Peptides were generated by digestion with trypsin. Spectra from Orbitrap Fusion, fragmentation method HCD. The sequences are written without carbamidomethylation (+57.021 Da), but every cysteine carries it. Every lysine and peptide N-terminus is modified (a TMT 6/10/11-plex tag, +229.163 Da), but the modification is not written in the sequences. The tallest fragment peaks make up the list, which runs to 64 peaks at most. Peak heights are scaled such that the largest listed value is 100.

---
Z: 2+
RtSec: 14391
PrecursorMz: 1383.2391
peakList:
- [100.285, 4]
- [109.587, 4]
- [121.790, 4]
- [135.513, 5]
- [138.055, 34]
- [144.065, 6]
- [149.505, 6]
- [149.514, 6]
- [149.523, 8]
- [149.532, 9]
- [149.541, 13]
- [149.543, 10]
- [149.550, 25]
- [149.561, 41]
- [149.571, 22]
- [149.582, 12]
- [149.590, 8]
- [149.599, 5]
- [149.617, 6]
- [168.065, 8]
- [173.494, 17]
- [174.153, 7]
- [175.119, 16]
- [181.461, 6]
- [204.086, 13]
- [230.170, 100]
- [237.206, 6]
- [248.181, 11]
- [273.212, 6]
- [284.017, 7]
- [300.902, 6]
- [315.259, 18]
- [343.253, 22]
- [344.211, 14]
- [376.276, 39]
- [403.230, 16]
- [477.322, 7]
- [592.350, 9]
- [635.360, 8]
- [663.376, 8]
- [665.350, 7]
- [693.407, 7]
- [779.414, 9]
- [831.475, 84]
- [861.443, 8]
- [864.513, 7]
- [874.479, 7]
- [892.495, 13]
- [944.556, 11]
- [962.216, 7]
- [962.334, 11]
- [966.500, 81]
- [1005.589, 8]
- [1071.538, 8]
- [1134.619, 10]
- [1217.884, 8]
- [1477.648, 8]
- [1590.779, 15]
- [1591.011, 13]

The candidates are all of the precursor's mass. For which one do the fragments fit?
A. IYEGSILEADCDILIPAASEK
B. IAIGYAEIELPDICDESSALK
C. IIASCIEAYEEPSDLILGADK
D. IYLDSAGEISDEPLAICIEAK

Candidate A. Compare the matched b and y ions: 11 for A, 2 for B, 2 for C and 3 for D.

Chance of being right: 99%
Fragment annotation: y1 +K (376.276), y3 +SE (592.350), y4 +A (663.376), y6 +PA (831.475), y7 +I (944.556), b1 +I (343.253), b3 +YE (635.360), b5 +GS (779.414), b6 +I (892.495), b7 +L (1005.589), b8 +E (1134.619), b6-H2O (874.479), a1 (315.259), tag ion (230.170)